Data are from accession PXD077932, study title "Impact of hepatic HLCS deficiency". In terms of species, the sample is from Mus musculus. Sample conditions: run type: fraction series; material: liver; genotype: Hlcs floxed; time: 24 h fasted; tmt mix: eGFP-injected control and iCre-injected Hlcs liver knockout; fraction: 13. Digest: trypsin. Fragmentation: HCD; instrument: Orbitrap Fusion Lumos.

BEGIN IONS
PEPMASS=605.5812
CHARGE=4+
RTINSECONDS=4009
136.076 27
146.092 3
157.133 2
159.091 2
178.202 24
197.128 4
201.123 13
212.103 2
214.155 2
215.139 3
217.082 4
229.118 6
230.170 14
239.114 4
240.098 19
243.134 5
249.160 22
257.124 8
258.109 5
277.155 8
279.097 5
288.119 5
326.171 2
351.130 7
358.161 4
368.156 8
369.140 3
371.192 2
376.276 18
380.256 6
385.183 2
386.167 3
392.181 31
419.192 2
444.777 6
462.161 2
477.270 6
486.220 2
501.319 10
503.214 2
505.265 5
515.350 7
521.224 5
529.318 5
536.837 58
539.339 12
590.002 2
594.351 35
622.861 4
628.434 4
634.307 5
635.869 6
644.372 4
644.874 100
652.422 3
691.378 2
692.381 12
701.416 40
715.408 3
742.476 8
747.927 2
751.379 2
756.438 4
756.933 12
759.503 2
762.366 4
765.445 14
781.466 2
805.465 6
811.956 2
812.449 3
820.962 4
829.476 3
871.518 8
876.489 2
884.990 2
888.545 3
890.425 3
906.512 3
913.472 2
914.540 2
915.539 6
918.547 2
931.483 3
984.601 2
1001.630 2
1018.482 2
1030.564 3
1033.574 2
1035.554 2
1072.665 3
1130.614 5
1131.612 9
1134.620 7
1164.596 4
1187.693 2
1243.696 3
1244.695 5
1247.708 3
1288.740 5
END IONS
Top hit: LYDIEQQQITDALENIRK[TMT6plex] (near certain)
Modifications: a TMT 6/10/11-plex tag on K18; Elemental formula: C103[13C]4H176N27[15N]O35; Monoisotopic mass: 2418.2957 Da; Mass error: -0.0 ppm; Cleavages seen: 14 of 17; Protein's organism: Mus musculus; Residues whose order the peaks leave open: L1-Y2, N15-R17
Annotation: {"immonium Y": 136.076, "internal-IT-H2O": 197.128, "internal-DI-CO": 201.123, "internal-IT": 215.139, "internal-TD": 217.082, "internal-DI": 229.118, "cleaved tag": 230.170, "internal-EQ-H2O": 240.098, "internal-IE": 243.134, "a2": 249.160, "internal-QQ": 257.124, "internal-EQ": 258.109, "b2": 277.155, "internal-YD": 279.097, "internal-TDA": 288.119, "internal-DIE": 358.161, "internal-EQQ-H2O": 368.156, "internal-IEQ": 371.192, "y1": 376.276, "y4 2+": 380.256, "internal-QQQ": 385.183, "internal-EQQ": 386.167, "b3": 392.181, "y5 2+": 444.777, "a4": 477.270, "internal-DIEQ": 486.220, "y6 2+": 501.319, "b4": 505.265, "y2-NH3": 515.350, "internal-YDIE": 521.224, "y7 2+": 536.837, "y8 2+": 594.351, "y3-NH3": 628.434, "b5": 634.307, "y9-H2O 2+": 635.869, "y9 2+": 644.874, "y10 2+": 701.416, "y4-NH3": 742.476, "y11-H2O 2+": 756.438, "y11-NH3 2+": 756.933, "y4": 759.503, "b6": 762.366, "y11 2+": 765.445, "y12-NH3 2+": 820.962, "y12 2+": 829.476, "y5-NH3": 871.518, "y13-NH3 2+": 884.990, "y5": 888.545, "b7": 890.425, "y6-NH3": 984.601, "y6": 1001.630, "b8": 1018.482, "y7": 1072.665, "y8": 1187.693, "y9": 1288.740}